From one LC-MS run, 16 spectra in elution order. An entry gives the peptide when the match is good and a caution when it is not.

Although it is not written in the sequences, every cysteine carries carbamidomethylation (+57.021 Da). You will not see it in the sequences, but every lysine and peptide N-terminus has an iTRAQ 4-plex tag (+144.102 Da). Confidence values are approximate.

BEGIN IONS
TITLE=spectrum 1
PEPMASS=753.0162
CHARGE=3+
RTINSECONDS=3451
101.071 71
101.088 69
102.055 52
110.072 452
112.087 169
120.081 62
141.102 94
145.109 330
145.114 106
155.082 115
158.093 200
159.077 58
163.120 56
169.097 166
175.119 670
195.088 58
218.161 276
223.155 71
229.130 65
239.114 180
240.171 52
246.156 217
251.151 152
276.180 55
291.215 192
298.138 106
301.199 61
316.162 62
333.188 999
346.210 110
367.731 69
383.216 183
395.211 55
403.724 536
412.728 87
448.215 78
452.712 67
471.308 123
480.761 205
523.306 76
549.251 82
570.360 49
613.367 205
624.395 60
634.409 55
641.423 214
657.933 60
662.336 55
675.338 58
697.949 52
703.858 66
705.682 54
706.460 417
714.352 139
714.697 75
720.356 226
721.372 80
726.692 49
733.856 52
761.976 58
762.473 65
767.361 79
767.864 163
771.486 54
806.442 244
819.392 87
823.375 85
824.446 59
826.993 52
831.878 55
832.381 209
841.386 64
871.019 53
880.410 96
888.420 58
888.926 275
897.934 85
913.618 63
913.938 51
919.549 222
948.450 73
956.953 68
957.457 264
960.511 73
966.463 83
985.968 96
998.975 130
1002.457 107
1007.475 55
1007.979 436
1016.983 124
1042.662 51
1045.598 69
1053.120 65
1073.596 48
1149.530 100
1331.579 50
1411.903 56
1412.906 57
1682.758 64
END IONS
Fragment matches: none
ID: no reliable match

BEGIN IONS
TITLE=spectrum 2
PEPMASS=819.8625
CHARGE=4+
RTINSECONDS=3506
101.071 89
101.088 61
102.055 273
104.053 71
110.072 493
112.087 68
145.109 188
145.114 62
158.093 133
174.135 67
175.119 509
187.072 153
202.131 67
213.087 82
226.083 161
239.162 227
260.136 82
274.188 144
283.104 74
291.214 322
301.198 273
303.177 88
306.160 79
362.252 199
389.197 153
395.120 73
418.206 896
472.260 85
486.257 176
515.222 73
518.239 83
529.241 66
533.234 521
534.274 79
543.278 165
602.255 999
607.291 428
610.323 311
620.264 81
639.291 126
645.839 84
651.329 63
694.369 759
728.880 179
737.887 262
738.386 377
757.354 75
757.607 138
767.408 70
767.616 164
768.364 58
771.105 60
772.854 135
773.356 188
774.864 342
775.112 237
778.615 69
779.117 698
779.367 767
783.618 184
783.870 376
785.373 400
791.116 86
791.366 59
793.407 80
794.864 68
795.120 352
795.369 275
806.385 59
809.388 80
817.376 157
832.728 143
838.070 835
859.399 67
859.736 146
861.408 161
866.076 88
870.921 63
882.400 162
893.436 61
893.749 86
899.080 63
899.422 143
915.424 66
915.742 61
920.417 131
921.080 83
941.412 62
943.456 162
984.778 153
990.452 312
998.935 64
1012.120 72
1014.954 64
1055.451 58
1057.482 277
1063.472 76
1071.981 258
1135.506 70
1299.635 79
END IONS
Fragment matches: none
ID: unknown

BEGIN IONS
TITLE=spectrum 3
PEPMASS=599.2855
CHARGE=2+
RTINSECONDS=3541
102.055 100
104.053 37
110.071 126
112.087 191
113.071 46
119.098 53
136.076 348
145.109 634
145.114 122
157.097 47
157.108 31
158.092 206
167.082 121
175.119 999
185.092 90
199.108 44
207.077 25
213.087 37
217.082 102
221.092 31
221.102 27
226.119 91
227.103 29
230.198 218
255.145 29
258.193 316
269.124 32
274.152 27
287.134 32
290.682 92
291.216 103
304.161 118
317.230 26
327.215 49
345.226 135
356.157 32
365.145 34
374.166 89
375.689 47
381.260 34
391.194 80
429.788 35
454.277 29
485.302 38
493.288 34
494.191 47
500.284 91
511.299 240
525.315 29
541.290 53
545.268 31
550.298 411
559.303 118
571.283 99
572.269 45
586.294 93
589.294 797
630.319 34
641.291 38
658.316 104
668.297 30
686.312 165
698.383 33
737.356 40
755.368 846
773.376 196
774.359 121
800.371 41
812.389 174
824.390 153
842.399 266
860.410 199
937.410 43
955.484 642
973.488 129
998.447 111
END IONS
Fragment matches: none
ID: no confident match

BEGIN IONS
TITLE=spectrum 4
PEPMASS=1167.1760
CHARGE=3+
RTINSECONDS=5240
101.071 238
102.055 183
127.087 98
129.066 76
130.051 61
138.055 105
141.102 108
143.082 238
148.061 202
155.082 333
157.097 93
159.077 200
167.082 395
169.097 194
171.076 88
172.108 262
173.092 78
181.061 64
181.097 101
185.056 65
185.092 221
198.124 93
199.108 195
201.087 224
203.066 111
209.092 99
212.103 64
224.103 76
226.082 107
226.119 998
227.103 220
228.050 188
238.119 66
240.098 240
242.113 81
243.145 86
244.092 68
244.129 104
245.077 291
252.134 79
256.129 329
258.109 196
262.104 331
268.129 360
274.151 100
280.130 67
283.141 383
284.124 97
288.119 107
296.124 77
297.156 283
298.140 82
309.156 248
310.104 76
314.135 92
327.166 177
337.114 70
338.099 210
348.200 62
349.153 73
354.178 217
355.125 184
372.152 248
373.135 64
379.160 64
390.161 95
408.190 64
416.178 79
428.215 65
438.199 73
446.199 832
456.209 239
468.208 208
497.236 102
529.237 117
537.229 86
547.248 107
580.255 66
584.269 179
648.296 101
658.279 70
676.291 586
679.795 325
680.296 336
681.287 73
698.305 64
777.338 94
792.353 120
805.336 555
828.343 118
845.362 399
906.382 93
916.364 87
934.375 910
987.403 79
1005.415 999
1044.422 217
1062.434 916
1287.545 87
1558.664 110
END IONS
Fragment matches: none
ID: unknown

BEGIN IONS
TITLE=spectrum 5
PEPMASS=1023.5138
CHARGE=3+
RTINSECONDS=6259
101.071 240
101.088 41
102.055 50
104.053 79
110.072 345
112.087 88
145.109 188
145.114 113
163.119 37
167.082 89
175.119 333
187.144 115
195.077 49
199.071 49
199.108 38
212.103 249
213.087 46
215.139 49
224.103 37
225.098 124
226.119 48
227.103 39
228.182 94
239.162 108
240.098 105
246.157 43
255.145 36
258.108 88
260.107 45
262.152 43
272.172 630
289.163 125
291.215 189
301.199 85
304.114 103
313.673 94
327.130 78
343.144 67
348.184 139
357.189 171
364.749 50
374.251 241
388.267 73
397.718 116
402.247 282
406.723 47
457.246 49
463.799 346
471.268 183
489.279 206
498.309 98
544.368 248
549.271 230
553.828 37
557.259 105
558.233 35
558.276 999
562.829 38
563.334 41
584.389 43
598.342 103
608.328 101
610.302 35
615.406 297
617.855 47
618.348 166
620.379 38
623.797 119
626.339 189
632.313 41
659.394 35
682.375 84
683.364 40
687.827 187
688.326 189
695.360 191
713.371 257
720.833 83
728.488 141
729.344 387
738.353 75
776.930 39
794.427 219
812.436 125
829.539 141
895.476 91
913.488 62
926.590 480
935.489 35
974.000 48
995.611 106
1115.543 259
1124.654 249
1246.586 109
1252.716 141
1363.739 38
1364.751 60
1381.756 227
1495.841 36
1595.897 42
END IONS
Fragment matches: y1 +R (175.119), y2 +P (272.172), y3 +K (544.368), y4 +A (615.406), y5 +L (728.488), y5(2+) (364.749), y6 +T (829.539), y7 +P (926.590), y7(2+) (463.799), b2 +SG (289.163), b3 +I (402.247), b4 +S (489.279), b5 +H (626.339), b5(2+) (313.673), b6 +S (713.371), b6(2+) (357.189), b7 +V (812.436), b7(2+) (406.723), b8 +T (913.488), b8(2+) (457.246), b10 +SD (1115.543), b10(2+) (558.276), b11 +M (1246.586), b11(2+) (623.797), b12(2+) +Q (687.827), y2-NH3 (255.145), y8-H2O (995.611), y8-H2O(2+) (498.309), y9-H2O (1124.654), y9-H2O(2+) (562.829), y10-H2O (1252.716), y11-H2O (1381.756), y13-H3PO4 (1595.897), b4-H2O (471.268), b5-H2O (608.328), b6-H2O (695.360), b6-H2O(2+) (348.184), b7-H2O (794.427), b7-H2O(2+) (397.718), b8-H2O (895.476), b10-H2O(2+) (549.271), b13-H3PO4(2+) (729.344), a3 (374.251), a5 (598.342), int(TL-CO) (187.144), int(PT) (199.108), int(TL) (215.139), int(SH) (225.098), int(EQ-H2O) (240.098), int(EQ) (258.108), int(MQ) (260.107), int(TSD) (304.114), immonium Q (101.071), immonium E (102.055), immonium M (104.053), immonium H (110.072), immonium R-NH3 (112.087), intact tag (145.109), y9-H2O(2+) isotope (563.334), b12(2+) isotope (688.326)
ID: SGISHSVTSDMQT(+79.97)IEQESPTLAKPR picked at isotope +1 (confidence 90%)
Calculated mass: 3066.4937 Da; Explained intensity: 80%

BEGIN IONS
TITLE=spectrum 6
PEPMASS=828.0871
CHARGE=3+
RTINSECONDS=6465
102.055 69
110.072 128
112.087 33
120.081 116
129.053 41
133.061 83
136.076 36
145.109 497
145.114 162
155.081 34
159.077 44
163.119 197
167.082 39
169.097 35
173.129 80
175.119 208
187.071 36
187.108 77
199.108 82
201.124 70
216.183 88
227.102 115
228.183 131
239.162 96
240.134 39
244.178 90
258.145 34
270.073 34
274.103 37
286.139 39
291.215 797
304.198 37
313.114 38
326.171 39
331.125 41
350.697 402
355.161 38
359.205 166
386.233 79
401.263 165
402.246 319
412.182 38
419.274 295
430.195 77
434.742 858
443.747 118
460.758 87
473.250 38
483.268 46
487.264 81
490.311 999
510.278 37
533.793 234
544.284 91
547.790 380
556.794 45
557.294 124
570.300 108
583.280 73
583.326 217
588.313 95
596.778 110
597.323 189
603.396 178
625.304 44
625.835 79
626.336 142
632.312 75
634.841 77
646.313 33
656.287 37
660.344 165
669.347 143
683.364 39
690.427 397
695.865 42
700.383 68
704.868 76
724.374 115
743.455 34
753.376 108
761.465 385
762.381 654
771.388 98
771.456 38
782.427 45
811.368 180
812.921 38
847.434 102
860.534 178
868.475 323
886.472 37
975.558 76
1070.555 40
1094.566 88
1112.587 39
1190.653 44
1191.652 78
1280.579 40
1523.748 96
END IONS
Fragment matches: none
ID: none found

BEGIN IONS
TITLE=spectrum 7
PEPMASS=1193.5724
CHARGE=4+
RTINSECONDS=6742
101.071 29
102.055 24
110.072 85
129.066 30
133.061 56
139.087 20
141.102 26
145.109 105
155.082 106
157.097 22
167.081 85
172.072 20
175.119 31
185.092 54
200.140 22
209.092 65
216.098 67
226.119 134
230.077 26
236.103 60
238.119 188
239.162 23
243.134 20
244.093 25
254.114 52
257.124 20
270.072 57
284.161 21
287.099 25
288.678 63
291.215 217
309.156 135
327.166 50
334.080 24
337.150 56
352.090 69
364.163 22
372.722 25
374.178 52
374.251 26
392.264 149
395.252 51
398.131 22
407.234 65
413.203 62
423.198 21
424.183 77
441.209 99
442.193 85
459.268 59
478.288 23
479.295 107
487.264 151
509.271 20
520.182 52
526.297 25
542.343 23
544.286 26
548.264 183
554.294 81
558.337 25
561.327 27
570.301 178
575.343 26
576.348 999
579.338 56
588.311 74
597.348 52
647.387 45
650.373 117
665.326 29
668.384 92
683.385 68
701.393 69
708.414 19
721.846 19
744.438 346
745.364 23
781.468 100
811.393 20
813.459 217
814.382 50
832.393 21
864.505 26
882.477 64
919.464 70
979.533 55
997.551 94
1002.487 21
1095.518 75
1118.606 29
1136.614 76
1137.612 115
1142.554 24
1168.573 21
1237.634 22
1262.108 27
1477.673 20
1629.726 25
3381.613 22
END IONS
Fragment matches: none
ID: none found

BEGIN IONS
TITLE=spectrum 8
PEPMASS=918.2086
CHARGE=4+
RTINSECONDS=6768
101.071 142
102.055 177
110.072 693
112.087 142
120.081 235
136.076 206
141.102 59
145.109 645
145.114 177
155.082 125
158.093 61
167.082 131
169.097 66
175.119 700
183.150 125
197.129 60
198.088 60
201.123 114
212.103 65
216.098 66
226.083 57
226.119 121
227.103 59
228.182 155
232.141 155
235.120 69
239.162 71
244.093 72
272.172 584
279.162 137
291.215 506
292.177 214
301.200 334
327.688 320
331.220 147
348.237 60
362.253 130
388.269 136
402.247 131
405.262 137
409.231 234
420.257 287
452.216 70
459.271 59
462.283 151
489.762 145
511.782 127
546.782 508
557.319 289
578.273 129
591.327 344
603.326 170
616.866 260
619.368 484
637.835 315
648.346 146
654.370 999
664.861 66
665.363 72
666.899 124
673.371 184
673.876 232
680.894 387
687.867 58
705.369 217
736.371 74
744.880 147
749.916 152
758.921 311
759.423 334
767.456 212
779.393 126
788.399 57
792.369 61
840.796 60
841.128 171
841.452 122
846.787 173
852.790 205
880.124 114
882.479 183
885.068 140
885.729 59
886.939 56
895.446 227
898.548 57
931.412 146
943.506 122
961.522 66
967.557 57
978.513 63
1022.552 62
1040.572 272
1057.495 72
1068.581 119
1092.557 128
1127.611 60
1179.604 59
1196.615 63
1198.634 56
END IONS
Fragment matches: none
ID: not identified

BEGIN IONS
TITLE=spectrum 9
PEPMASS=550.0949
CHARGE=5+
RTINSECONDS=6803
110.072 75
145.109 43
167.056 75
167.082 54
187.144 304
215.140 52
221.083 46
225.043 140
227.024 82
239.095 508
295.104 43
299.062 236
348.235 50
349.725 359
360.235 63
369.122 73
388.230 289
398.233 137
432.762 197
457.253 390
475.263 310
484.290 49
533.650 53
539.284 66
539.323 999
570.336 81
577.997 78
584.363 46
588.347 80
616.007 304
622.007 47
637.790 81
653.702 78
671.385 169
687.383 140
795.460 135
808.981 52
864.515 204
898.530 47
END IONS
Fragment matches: none
ID: unidentified

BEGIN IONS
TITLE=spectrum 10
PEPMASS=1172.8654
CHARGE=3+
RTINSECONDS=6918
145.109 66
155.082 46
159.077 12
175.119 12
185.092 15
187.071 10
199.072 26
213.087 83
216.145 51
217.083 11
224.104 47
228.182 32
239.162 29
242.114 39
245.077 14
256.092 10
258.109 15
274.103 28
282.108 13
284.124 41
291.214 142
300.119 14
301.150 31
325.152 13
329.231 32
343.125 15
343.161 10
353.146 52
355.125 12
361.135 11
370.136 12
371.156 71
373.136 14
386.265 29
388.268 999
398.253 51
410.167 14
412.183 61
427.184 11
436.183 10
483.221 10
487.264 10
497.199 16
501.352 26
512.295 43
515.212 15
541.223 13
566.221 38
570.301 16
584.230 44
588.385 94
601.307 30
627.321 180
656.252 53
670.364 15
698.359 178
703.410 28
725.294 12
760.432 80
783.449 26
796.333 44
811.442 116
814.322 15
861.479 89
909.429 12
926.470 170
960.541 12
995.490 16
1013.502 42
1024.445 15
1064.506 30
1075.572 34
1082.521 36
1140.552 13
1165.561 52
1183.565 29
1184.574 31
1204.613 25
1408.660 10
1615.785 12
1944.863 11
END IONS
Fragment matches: none
ID: not identified

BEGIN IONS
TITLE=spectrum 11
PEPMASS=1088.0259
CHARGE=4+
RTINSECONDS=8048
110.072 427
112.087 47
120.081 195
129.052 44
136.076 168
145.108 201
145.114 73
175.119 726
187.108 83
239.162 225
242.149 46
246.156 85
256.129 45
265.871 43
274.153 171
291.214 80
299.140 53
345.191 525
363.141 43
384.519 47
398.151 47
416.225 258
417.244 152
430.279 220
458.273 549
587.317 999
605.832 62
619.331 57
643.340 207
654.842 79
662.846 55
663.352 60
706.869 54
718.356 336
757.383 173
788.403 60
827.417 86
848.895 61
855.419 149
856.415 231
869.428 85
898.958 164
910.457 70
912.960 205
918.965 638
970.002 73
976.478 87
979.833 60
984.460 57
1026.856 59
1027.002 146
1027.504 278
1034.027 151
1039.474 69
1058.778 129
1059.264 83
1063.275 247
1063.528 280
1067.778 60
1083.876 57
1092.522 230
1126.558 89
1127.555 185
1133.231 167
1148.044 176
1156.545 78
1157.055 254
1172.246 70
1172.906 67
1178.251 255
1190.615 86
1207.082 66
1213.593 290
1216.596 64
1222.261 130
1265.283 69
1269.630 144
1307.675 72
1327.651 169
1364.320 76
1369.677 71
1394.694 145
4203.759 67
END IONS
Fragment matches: none
ID: no peptide assigned

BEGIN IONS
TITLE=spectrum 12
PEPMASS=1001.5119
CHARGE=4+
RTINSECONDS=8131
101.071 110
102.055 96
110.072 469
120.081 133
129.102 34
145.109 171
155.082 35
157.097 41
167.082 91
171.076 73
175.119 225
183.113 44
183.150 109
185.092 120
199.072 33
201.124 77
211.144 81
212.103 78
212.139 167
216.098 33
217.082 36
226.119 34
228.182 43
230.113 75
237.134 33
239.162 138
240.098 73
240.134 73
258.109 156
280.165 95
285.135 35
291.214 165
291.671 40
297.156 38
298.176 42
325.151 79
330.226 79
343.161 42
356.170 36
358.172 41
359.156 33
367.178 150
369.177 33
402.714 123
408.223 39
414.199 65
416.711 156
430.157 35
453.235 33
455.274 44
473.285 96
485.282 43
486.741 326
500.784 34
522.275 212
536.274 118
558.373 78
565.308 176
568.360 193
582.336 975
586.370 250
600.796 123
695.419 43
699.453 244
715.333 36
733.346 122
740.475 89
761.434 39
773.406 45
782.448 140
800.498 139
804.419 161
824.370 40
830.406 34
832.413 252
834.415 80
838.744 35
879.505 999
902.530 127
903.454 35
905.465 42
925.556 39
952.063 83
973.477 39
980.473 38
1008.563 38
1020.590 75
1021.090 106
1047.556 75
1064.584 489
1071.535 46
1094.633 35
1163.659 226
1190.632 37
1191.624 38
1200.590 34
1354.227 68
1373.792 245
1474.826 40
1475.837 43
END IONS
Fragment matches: none
ID: no peptide assigned

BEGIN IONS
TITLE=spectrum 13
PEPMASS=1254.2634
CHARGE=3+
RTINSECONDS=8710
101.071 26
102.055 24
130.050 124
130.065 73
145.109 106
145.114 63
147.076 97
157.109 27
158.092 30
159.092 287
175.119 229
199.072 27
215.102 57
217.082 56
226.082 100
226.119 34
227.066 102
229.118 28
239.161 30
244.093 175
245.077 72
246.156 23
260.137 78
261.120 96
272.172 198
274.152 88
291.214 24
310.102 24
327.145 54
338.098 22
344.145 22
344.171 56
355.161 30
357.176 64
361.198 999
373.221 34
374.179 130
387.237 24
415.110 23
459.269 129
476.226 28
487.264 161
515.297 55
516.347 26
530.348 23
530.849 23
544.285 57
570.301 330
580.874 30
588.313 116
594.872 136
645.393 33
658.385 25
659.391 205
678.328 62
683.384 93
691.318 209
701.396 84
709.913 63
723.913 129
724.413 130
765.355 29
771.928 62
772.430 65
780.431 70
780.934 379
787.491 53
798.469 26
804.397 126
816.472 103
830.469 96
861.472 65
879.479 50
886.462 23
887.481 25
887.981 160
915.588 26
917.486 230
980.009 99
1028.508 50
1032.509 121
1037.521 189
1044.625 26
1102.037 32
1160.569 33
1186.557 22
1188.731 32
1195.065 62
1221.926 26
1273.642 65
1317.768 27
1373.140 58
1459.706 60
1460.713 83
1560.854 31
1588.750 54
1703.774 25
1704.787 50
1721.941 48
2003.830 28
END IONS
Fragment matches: none
ID: none found

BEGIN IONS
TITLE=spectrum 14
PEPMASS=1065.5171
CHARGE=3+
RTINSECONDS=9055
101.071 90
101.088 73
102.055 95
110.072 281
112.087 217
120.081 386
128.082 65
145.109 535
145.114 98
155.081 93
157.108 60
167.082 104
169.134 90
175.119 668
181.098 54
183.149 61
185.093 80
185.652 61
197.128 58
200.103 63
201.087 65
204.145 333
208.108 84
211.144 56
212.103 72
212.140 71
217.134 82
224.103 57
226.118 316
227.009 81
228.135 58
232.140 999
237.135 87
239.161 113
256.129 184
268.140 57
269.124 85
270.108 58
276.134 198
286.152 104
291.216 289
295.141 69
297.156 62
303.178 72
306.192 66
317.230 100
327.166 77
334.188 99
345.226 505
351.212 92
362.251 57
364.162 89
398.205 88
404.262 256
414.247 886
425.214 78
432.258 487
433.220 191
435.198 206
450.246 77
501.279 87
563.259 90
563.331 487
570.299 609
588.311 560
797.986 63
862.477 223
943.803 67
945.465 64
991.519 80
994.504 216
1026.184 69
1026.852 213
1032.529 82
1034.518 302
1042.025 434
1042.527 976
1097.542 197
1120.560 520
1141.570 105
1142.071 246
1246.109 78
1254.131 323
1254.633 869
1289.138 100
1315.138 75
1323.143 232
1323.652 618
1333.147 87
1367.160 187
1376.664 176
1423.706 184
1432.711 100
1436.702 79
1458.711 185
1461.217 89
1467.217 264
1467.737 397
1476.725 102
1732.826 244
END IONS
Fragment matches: none
ID: no confident match

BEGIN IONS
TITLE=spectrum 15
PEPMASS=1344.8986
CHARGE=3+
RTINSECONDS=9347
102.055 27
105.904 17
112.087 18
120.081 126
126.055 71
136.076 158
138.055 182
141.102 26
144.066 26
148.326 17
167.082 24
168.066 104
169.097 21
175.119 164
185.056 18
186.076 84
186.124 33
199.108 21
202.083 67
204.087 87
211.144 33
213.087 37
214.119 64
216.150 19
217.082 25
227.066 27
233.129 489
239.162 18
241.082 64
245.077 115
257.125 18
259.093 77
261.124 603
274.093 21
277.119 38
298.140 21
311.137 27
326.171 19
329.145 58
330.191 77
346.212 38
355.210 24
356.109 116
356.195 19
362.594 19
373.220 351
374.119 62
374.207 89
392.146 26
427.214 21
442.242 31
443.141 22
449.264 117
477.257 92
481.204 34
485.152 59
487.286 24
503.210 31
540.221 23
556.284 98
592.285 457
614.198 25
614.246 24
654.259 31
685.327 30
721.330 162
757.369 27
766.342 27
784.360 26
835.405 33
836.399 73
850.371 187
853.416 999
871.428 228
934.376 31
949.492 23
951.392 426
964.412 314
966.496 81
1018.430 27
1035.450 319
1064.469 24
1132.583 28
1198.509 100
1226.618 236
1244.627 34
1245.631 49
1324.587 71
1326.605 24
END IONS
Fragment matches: none
ID: unidentified

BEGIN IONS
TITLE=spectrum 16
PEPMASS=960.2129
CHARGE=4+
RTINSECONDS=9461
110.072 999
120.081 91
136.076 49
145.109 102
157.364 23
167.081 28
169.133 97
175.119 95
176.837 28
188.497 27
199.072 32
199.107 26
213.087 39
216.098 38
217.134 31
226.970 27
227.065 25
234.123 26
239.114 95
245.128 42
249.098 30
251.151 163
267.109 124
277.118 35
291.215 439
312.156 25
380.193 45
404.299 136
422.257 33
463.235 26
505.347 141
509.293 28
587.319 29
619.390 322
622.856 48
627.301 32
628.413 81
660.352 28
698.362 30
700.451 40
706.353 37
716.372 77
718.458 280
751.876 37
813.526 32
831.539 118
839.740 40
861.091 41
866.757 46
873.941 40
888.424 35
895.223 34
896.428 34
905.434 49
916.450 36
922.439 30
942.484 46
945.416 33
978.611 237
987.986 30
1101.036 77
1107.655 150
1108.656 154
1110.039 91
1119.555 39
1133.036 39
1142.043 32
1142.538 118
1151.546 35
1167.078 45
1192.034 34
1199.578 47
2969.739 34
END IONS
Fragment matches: none
ID: no reliable match

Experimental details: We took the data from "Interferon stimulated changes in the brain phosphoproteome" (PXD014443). Biological source: Mus musculus. Conditions of this sample: material: primary astrocytes; extract: singly phosphorylated peptides; fraction: 2. Peptides were generated by digestion with trypsin. The instrument used was Q Exactive.